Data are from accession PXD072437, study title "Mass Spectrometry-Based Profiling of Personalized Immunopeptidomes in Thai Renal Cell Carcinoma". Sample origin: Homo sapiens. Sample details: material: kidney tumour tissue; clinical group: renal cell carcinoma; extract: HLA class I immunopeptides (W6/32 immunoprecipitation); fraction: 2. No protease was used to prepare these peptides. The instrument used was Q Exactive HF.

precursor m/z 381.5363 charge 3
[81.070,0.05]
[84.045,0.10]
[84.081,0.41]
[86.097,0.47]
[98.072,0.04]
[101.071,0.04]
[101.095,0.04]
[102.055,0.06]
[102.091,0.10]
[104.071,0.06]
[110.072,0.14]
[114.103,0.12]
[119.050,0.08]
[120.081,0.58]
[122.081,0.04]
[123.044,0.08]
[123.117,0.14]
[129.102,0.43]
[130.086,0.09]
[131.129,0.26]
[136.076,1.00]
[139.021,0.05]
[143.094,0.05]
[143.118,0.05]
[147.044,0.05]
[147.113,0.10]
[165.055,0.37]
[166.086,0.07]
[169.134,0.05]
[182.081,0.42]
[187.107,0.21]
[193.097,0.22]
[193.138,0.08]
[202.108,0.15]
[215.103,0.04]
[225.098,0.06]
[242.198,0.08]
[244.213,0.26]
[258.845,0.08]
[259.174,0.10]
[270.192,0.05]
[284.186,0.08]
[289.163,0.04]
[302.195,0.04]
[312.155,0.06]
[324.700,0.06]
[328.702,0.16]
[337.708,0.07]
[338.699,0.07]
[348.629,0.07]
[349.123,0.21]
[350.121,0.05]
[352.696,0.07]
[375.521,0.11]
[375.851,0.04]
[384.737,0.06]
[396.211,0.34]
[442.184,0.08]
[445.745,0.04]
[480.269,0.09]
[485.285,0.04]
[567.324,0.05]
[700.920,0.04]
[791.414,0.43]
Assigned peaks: 182.08 y1 | 225.10 b2 | 480.27 b4 | 289.16 b5++ | 338.70 b6++ | 791.41 b7 | 396.21 b7++ | 445.75 b8++ | 312.16 internal-PVD | 110.07 imm H | 136.08 imm Y
Interpretation: SHRVPVDVAY, firm, 99%
Modified residues: none; Precursor mass error: -0.8 ppm; Share of listed intensity explained: 29%; Bond coverage: 7 of 9; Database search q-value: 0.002; Order taken from the database: S1-H2, R3-V4